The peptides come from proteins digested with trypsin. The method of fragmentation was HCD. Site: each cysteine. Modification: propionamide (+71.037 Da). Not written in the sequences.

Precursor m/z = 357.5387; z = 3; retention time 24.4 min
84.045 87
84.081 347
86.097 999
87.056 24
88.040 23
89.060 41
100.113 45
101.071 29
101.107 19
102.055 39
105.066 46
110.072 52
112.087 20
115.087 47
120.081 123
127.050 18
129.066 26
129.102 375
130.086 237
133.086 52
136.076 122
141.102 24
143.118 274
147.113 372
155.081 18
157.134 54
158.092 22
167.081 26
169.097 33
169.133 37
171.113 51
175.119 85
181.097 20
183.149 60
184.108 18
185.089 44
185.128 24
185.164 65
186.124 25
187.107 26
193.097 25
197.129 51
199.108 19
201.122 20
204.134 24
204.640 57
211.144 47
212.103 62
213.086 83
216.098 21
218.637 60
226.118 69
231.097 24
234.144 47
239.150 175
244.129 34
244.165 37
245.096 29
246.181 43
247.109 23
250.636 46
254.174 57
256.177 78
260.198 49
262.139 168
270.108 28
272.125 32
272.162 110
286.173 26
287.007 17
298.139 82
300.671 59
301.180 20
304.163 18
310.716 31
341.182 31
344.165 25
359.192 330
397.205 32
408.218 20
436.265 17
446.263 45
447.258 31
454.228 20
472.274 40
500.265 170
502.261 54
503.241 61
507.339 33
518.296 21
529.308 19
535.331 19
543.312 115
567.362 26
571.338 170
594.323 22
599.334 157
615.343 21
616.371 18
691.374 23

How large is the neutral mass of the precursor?
Using (m/z − 1.00728) × 3, the mass is 1069.594 Da.

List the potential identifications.
1) VRPM[+15.9949]VLPDK 0.99

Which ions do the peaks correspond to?
84.081 = imm K-NH3, 86.097 = imm L/I, 88.040 = imm D, 101.107 = imm K, 112.087 = imm R-NH3, 120.081 = b2-NH3^2, 129.102 = y1-H2O, 130.086 = y1-NH3, 147.113 = y1, 183.149 = int. LP-CO, 211.144 = int. LP, 213.086 = int. PD, 239.150 = b2-NH3, 244.129 = y2-H2O, 245.096 = int. PM[+15.9949], 247.109 = int. M[+15.9949]V, 250.636 = b4^2, 256.177 = b2, 262.139 = y2, 286.173 = y5^2, 341.182 = y3-H2O, 344.165 = int. PM[+15.9949]V, 359.192 = y3, 408.218 = y7^2, 436.265 = b4-CH4SO, 472.274 = y4, 500.265 = b4, 535.331 = b5-CH4SO, 571.338 = y5, 599.334 = b5

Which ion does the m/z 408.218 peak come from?
m/z 408.218 corresponds to y7^2, i.e. the last 7 residues (PMVLPDK), charge 2+.

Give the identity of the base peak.
The ion imm L/I accounts for m/z 86.097: the immonium ion of leucine or isoleucine.

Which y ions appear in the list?
y1, y2, y3, y4, y5 and y7.